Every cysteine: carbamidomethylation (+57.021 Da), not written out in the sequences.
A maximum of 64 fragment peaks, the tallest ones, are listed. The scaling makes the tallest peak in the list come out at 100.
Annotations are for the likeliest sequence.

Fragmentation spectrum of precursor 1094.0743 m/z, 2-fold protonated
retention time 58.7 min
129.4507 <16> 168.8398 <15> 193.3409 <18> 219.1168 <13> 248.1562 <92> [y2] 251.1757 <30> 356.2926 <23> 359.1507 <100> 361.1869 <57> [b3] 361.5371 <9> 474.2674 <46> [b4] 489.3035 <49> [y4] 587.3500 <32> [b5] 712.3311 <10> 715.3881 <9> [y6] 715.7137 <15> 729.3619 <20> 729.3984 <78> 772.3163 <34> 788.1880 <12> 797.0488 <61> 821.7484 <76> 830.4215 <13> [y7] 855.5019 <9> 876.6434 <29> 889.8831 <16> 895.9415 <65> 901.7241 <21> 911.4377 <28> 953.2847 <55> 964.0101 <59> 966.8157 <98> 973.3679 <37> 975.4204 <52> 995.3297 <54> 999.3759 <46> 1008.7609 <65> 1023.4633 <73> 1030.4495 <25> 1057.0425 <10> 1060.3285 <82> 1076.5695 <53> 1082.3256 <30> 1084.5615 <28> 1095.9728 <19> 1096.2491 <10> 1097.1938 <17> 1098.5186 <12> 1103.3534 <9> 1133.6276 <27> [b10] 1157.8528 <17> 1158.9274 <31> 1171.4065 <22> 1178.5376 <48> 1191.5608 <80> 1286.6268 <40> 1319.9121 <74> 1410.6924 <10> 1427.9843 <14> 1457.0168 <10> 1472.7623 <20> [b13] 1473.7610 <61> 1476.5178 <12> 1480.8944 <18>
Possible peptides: {"(carb)-AFVILASQFLSHDPEQLTK": 0.35}

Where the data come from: The biological source of the sample is Homo sapiens. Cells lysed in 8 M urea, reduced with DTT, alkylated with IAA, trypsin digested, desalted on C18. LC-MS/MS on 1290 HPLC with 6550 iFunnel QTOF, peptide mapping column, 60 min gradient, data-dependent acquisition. Sample conditions: strain: HepaRG; material: differentiated HepaRG cells. Cleaved with trypsin. Data were collected on 6550 iFunnel Q-TOF LC/MS.